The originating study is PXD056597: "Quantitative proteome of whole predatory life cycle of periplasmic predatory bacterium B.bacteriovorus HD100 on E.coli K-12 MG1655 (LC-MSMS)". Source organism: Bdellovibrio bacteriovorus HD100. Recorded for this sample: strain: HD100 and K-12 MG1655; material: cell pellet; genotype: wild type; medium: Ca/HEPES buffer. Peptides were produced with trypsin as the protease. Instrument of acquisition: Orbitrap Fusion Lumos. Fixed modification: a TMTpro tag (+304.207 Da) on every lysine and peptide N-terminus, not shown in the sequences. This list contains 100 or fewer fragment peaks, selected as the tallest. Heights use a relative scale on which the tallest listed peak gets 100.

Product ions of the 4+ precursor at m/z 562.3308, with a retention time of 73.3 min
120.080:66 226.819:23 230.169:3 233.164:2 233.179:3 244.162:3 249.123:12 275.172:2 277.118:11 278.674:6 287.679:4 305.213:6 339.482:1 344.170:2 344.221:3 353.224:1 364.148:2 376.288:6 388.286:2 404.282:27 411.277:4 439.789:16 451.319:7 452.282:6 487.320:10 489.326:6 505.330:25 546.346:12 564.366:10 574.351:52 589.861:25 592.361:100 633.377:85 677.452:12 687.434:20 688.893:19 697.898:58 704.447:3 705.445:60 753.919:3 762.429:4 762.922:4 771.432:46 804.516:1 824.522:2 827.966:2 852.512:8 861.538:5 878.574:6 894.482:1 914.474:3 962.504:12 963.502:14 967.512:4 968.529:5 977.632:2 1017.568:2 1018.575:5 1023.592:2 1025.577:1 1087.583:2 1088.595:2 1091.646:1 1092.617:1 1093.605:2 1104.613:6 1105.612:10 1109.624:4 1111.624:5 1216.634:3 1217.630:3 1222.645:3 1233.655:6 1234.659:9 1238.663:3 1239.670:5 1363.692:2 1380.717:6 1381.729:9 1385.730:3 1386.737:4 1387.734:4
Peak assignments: 411.28 y4++; 878.57 y5; 439.79 y5++; 977.63 y6; 489.33 y6++; 546.35 y7++; 589.86 y8++; 633.38 y9++; 697.90 y10++; 771.43 y11++; 404.28 b1; 505.33 b2; 592.36 b3; 705.45 b4; 852.51 b5; 861.54 y5-NH3; 688.89 y10-H2O++; 762.43 y11-H2O++; 762.92 y11-NH3++; 487.32 b2-H2O; 574.35 b3-H2O; 687.43 b4-H2O; 376.29 a1; 564.37 a3; 677.45 a4; 824.52 a5; 249.12 internal FE-CO; 277.12 internal FE; 364.15 internal FES; 120.08 F immonium; 305.21 cleaved tag
Peptide matches:
1. VTSIFESSNVGTLKR | 0.99
Modifications: only the fixed ones | Share of listed intensity explained: 76% | Bond coverage: 11 of 14 | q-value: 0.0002 | Protein match: Transcriptional regulator (LysR family) (lysR, Q6MNZ2) | Position in protein: 176-190 | Taxon: Bdellovibrio bacteriovorus | Observed mass: 2245.294 Da | Stretches of unproven order: T12-R15